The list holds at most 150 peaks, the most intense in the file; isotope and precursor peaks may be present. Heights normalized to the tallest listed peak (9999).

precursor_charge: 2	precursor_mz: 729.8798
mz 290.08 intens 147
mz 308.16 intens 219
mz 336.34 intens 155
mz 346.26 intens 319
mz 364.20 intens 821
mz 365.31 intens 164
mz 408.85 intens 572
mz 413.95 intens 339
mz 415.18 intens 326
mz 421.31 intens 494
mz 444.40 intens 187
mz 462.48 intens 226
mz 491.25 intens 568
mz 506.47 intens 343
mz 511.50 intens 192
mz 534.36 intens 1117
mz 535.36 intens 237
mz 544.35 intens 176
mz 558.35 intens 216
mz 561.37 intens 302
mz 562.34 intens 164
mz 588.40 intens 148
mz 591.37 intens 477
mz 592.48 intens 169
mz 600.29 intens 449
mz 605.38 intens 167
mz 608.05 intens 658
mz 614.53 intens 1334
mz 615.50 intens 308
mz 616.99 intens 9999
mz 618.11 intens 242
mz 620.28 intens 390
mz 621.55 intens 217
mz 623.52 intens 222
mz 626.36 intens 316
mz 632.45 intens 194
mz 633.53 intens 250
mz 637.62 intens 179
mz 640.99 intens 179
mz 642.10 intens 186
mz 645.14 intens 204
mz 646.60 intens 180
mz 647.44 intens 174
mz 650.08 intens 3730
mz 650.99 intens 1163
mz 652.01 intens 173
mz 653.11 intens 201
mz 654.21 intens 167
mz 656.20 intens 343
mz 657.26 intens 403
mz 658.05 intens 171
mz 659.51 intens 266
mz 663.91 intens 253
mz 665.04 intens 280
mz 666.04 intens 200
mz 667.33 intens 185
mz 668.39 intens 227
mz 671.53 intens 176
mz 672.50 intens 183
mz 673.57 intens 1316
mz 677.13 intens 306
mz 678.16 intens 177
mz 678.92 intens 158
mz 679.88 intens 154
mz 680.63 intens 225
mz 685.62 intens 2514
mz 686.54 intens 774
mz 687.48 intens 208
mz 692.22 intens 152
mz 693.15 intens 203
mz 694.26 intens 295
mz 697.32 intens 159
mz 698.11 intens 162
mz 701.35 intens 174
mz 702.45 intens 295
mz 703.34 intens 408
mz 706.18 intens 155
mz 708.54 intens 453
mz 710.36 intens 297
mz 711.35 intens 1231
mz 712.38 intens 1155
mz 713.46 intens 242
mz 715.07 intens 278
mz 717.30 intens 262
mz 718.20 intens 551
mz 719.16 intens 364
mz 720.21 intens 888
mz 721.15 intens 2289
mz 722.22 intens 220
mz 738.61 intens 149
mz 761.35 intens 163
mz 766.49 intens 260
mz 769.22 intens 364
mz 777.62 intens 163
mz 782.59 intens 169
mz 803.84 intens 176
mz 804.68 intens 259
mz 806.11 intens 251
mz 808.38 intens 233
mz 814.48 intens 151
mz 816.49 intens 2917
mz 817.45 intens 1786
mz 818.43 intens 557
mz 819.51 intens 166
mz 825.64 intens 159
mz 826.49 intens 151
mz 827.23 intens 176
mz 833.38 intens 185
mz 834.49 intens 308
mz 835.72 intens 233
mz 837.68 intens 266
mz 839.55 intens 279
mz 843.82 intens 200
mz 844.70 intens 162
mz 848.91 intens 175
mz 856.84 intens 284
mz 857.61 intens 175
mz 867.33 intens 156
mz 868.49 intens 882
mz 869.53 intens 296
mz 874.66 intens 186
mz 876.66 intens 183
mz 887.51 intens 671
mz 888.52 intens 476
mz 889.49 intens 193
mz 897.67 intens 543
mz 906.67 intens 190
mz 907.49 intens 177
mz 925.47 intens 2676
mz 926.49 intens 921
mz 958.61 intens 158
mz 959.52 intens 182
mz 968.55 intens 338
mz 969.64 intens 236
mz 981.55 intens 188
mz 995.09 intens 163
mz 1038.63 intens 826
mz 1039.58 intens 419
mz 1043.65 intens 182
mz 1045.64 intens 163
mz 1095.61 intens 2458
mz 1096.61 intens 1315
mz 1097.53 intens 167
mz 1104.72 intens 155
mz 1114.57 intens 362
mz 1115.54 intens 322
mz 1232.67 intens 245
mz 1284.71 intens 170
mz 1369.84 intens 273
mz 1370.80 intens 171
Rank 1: ILHGLGFTEGMQR (high)
Theoretical neutral mass: 1457.7449 Da
Precursor mass error: +0.1 ppm
Explained intensity: 40%
Backbone bonds with an ion: 8 of 12
Precursor neutral mass: 1457.745 Da
Order not shown by the fragments: F7-T8, G10-R13
Identified fragments: 346.26 = b3-H2O+, 364.20 = b3+, 365.31 = b3+ iso1, 421.31 = b4+, 491.25 = y4+, 506.47 = a5+, 534.36 = b5+, 535.36 = b5+ iso1, 591.37 = b6+, 592.48 = b6+ iso1, 616.99 = y11++, 620.28 = y5+, 673.57 = y12++, 703.34 = y6-H2O+, 721.15 = precursor-H2O++, 839.55 = b8+, 868.49 = y7+, 869.53 = y7+ iso1, 925.47 = y8+, 926.49 = y8+ iso1, 968.55 = b9+, 969.64 = b9+ iso1, 1038.63 = y9+, 1039.58 = y9+ iso1, 1095.61 = y10+, 1096.61 = y10+ iso1, 1232.67 = y11+

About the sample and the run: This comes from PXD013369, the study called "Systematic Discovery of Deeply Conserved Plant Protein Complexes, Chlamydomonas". The sample material stems from Chlamydomonas reinhardtii. The sample: run type: fraction series; strain: UTEX 2337 (cell wall-less); material: whole cells; extract: nuclear extract (CelLytic PN kit); method: size exclusion fractionation (BioSep-SEC-s4000), Orbitrap Fusion; fraction: 27. Proteolysis was carried out with trypsin. Fragments were measured at unit resolution, so match them within 0.5 m/z.